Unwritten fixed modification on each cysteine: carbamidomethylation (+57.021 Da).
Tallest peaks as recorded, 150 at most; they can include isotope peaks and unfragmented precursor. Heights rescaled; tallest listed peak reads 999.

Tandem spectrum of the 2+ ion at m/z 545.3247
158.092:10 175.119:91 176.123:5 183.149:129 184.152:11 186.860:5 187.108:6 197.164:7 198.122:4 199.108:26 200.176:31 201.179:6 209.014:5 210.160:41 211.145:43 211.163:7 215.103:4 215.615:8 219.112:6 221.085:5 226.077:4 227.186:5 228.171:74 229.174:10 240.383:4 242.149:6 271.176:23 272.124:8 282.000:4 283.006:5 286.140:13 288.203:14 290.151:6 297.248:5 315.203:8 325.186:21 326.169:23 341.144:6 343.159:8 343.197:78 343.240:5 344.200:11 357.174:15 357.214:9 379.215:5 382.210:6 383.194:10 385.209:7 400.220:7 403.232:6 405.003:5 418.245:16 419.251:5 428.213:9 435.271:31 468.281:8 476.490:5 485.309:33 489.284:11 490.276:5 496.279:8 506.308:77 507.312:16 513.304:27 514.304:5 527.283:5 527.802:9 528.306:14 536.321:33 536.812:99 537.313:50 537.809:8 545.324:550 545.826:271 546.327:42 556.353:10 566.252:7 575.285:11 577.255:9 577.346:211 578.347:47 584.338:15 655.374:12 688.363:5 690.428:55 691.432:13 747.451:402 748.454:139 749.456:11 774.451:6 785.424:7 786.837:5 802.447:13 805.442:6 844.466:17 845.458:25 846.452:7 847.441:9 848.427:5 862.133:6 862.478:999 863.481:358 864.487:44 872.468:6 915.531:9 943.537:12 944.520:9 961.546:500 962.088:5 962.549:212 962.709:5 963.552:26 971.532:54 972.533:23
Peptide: KVDGLAAFLR - very strong, 99%
Mods: none; Elemental formula: C50H84N14O13; Precursor error: +0.6 ppm; Backbone bonds with an ion: 9 of 9; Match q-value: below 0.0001; From protein: Uncharacterized protein (aq_199, O66578); Protein's organism: Aquifex aeolicus; Measured neutral mass: 1088.635 Da; Stretches of unproven order: none
Explained peaks: 158.092 -> y1-NH3, 175.119 -> y1, 176.123 -> y1 isotope, 187.108 -> internal VD-CO, 200.176 -> a2, 201.179 -> a2 isotope, 210.160 -> b2-H2O, 211.145 -> b2-NH3, 211.163 -> b2-H2O isotope, 215.103 -> internal VD, 219.112 -> internal AF, 228.171 -> b2, 229.174 -> b2 isotope, 242.149 -> internal GLA, 271.176 -> y2-NH3, 272.124 -> internal VDG, 286.140 -> internal DGL, 288.203 -> y2, 290.151 -> internal AAF, 315.203 -> a3, 325.186 -> b3-H2O, 326.169 -> b3-NH3, 343.197 -> b3, 344.200 -> b3 isotope, 357.174 -> internal DGLA, 382.210 -> b4-H2O, 383.194 -> b4-NH3, 385.209 -> internal VDGL, 400.220 -> b4, 403.232 -> internal LAAF, 418.245 -> y3-NH3, 419.251 -> y3-NH3 isotope, 435.271 -> y3, 485.309 -> a5, 489.284 -> y4-NH3, 496.279 -> b5-NH3, 506.308 -> y4, 507.312 -> y4 isotope, 513.304 -> b5, 514.304 -> b5 isotope, 536.321 -> prec-H2O(2+), 536.812 -> prec-NH3(2+), 537.313 -> prec-NH3(2+) isotope, 545.324 -> prec(2+), 545.826 -> prec(2+) isotope, 546.327 -> prec(2+) 2nd isotope, 577.346 -> y5, 578.347 -> y5 isotope, 584.338 -> b6, 655.374 -> b7, 690.428 -> y6, 691.432 -> y6 isotope, 747.451 -> y7, 748.454 -> y7 isotope, 749.456 -> y7 2nd isotope, 774.451 -> a8, 785.424 -> b8-NH3, 802.447 -> b8, 844.466 -> y8-H2O, 845.458 -> y8-NH3, 862.478 -> y8, 863.481 -> y8 isotope, 864.487 -> y8 2nd isotope, 915.531 -> b9, 943.537 -> y9-H2O, 944.520 -> y9-NH3, 961.546 -> y9, 962.549 -> y9 isotope, 963.552 -> y9 2nd isotope

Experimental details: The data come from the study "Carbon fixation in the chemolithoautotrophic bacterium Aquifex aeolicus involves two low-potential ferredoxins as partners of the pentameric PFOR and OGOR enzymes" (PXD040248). The sample was sourced from Aquifex aeolicus. Sample conditions: strain: VF5; material: cells; medium: SME mineral medium with H2/CO2 and thiosulfate; time: late exponential phase; extract: soluble fraction. Digestion: trypsin. Mass spectrometer Q Exactive, fragmentation HCD.